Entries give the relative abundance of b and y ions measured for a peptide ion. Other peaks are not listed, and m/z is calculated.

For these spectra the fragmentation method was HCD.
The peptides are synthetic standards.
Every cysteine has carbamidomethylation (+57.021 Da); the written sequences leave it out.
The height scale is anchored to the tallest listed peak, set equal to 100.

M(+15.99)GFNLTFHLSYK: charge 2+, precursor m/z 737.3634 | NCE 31
<pre>
147.113	31 (y1)
205.064	65 (b2)
310.176	29 (y2)
352.133	66 (b3)
397.208	59 (y3)
397.713	1 (y6^2)
448.237	2 (y7^2)
466.175	25 (b4)
482.721	4 (b8^2)
504.779	4 (y8^2)
510.292	42 (y4)
539.263	1 (b9^2)
561.801	7 (y9^2)
579.260	19 (b5)
582.779	2 (b10^2)
635.335	10 (y10^2)
647.351	51 (y5)
663.846	7 (y11^2)
680.307	4 (b6)
794.420	49 (y6)
827.376	3 (b7)
895.467	100 (y7)
964.435	10 (b8)
1008.551	46 (y8)
1077.519	8 (b9)
1122.594	66 (y9)
1164.551	6 (b10)
1269.663	16 (y10)
1326.684	16 (y11)
</pre>

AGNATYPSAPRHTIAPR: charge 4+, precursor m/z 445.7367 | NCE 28
<pre>
129.066	5 (b2)
175.119	1 (y1)
243.109	7 (b3)
272.172	1 (y2)
279.174	1 (y5^2)
314.146	3 (b4)
340.202	1 (y9^3)
343.209	3 (y3)
401.563	34 (y11^3)
415.194	1 (b5)
455.918	8 (y12^3)
474.280	10 (y8^2)
503.592	1 (b15^3)
509.799	6 (y9^2)
513.279	1 (y14^3)
551.294	1 (y15^3)
553.315	23 (y10^2)
557.341	1 (y5)
578.257	1 (b6)
601.841	100 (y11^2)
683.373	19 (y12^2)
694.399	1 (y6)
733.897	9 (y13^2)
769.415	2 (y14^2)
</pre>

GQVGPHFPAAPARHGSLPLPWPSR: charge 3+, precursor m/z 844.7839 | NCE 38
<pre>
175.119	61 (y1)
186.087	42 (b2)
342.177	34 (b4)
359.204	18 (y3)
576.289	18 (b6)
642.336	25 (y5)
723.357	11 (b7)
852.473	24 (y7)
905.497	100 (y17^2)
979.031	36 (y18^2)
1047.561	11 (y19^2)
1096.087	13 (y20^2)
1109.610	18 (y10)
1124.598	9 (y21^2)
1246.669	15 (y11)
</pre>

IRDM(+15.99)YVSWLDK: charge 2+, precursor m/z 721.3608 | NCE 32
<pre>
147.113	54 (y1)
262.140	100 (y2)
270.192	6 (b2)
348.163	1 (b5^2)
375.224	38 (y3)
385.219	9 (b3)
397.697	2 (b6^2)
441.213	5 (b7^2)
532.255	3 (b4)
534.253	2 (b8^2)
561.303	14 (y4)
590.795	1 (b9^2)
648.335	21 (y5)
664.819	1 (y10^2)
695.318	10 (b5)
747.404	5 (y6)
794.387	26 (b6)
881.419	40 (b7)
910.467	3 (y7)
1057.502	1 (y8)
1067.498	36 (b8)
1172.529	3 (y9)
1180.582	20 (b9)
1295.609	17 (b10)
</pre>

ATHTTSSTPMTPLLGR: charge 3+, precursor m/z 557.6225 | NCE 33
<pre>
173.092	3 (b2)
175.119	10 (y1)
232.140	6 (y2)
278.184	27 (y5^2)
310.151	7 (b3)
328.708	6 (y6^2)
345.224	11 (y3)
394.183	1 (b8^2)
411.199	10 (b4)
442.755	15 (y8^2)
458.309	13 (y4)
512.246	5 (b5)
555.361	100 (y5)
558.753	1 (b11^2)
599.278	9 (b6)
656.409	41 (y6)
686.310	4 (b7)
884.502	21 (y8)
1015.451	4 (b10)
1116.499	1 (b11)
</pre>

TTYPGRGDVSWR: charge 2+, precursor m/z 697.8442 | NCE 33
<pre>
175.119	69 (y1)
203.103	27 (b2)
361.198	5 (y2)
448.230	10 (y3)
515.265	30 (y9^2)
547.299	100 (y4)
596.797	17 (y10^2)
647.320	18 (y11^2)
676.341	79 (b6)
719.347	19 (y6)
848.390	76 (b8)
947.458	8 (b9)
1029.522	4 (y9)
1034.490	12 (b10)
1192.586	26 (y10)
1220.569	20 (b11)
</pre>

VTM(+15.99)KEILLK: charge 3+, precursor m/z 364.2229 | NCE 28
<pre>
147.113	100 (y1)
201.123	15 (b2)
260.197	41 (y2)
373.281	14 (y3)
445.773	24 (y7^2)
486.365	13 (y4)
496.296	51 (y8^2)
615.408	43 (y5)
743.503	35 (y6)
</pre>

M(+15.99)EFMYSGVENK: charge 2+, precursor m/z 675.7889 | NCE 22
<pre>
147.113	42 (y1)
261.156	21 (y2)
277.085	95 (b2)
390.198	22 (y3)
398.695	2 (y7^2)
424.154	100 (b3)
464.216	1 (y8^2)
489.267	4 (y4)
537.750	5 (y9^2)
546.288	26 (y5)
555.194	31 (b4)
633.320	67 (y6)
718.258	15 (b5)
796.384	86 (y7)
805.290	5 (b6)
862.311	2 (b7)
927.424	82 (y8)
961.379	8 (b8)
1074.492	90 (y9)
1090.422	7 (b9)
1203.535	10 (y10)
</pre>

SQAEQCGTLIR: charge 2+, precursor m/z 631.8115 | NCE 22
<pre>
175.119	22 (y1)
216.098	100 (b2)
287.135	37 (b3)
288.203	13 (y2)
401.287	14 (y3)
416.178	22 (b4)
424.226	4 (y7^2)
488.748	1 (y8^2)
502.335	5 (y4)
524.266	18 (y9^2)
544.236	12 (b5)
559.356	27 (y5)
588.296	7 (y10^2)
704.267	8 (b6)
719.387	39 (y6)
761.288	2 (b7)
847.445	43 (y7)
862.336	5 (b8)
975.420	4 (b9)
976.488	40 (y8)
1047.525	100 (y9)
1088.504	8 (b10)
</pre>

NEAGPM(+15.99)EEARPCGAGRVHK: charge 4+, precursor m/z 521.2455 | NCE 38
<pre>
147.113	19 (y1)
244.093	40 (b2)
315.130	13 (b3)
491.256	10 (y9^2)
538.593	7 (y14^3)
569.307	7 (y10^2)
570.944	54 (y15^3)
589.951	16 (y16^3)
604.825	51 (y11^2)
669.346	45 (y12^2)
733.868	100 (y13^2)
807.385	42 (y14^2)
855.912	8 (y15^2)
884.422	6 (y16^2)
884.452	6 (y8)
981.505	21 (y9)
</pre>